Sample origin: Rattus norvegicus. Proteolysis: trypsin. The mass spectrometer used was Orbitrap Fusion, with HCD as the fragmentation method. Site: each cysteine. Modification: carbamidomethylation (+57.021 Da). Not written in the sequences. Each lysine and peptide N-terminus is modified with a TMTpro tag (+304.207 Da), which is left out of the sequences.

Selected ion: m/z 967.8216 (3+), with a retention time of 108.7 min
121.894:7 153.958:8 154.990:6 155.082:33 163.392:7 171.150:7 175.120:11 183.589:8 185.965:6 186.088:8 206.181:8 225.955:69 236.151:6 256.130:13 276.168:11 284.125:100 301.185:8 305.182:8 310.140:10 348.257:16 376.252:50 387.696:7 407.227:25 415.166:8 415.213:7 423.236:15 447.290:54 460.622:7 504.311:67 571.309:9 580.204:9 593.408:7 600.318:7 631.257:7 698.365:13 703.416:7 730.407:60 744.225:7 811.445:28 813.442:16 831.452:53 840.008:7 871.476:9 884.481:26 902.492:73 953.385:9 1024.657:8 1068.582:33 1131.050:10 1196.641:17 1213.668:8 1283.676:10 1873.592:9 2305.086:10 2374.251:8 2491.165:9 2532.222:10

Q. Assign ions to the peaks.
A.
175.120	y1
276.168	y2
423.236	y3
698.365	y5
811.445	y6
1068.582	y9
1196.641	y11
1283.676	y12
376.252	b1
447.290	b2
504.311	b3
730.407	b5
831.452	b6
902.492	b7
813.442	b6-H2O
884.481	b7-H2O
348.257	a1
155.082	internal GP
186.088	internal GAG
284.125	internal GPE
415.166	internal PGEM

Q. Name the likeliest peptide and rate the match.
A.
1) AAGPETAPGEMGTGSSGAGTVLQFFTR: 99%

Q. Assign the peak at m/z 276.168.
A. The ion y2 accounts for m/z 276.168: the last 2 residues (TR), charge 1+.

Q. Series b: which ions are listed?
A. b1, b2, b3, b5, b6 and b7.

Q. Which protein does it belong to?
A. CACN subunit beta associated regulatory protein (Cbarp, F1MAS1), residues 260 to 286.

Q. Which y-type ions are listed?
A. y1, y2, y3, y5, y6, y9, y11 and y12.